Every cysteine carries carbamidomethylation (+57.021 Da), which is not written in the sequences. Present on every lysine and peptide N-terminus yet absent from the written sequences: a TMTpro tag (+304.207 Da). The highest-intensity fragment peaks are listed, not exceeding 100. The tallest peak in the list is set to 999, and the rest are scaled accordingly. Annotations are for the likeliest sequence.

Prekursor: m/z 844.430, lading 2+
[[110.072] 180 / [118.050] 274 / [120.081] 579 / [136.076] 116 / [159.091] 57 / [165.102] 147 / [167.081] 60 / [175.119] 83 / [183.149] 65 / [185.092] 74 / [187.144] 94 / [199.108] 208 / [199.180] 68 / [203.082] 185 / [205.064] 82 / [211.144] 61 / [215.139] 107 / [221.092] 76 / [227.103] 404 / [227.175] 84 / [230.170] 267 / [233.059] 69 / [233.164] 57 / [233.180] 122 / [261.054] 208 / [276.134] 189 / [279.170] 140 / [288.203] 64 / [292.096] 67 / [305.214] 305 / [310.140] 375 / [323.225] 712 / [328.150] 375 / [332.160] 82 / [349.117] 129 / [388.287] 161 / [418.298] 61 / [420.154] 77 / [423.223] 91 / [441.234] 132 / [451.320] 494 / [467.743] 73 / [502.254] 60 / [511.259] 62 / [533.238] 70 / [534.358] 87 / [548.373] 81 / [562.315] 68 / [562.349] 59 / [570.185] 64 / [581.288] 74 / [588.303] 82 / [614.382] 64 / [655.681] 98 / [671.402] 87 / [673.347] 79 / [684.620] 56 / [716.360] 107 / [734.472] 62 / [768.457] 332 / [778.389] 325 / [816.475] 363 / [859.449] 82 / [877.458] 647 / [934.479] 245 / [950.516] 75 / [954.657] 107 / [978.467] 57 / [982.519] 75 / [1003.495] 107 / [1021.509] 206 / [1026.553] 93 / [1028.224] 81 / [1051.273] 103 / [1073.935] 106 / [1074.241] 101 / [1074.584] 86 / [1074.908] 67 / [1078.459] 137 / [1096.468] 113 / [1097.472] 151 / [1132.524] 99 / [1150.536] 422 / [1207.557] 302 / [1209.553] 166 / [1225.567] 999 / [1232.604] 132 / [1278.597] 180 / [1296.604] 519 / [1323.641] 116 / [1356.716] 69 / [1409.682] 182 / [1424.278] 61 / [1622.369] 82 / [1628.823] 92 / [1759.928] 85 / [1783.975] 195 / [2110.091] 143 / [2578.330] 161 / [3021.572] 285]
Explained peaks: y(2) +LF at 279.170 | b(2) +EQ at 562.315 | b(4) +SE at 778.389 | b(5) +V at 877.458 | b(6) +G at 934.479 | b(7) +S at 1021.509 | b(9) +M(ox)G at 1225.567 | b(10) +A at 1296.604 | b(11) +L at 1409.682 | b(5)-H2O at 859.449 | b(7)-H2O at 1003.495 | b(8)-H2O at 1150.536 | b(9)-H2O at 1207.557 | b(10)-CH4SO at 1232.604 | b(10)-H2O at 1278.597 | internal-GSM(ox) at 292.096 | internal-GSM(ox)G at 349.117 | imm F at 120.081 | cleaved tag at 305.214
Call: EQSEVGSM(ox)GALLF (confident)
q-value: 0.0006
Species: Python bivittatus
Precursor neutral mass: 1686.845 Da

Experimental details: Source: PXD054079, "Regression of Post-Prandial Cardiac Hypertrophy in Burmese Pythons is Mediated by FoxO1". The sample was taken from Python bivittatus. Sample details: material: heart ventricle tissue; mixed: pooled feeding timepoints (TMT multiplex). Proteolytic enzyme: trypsin. Instrument for these spectra: Q Exactive HF-X. Note that fragments of known charge are reported as if singly charged.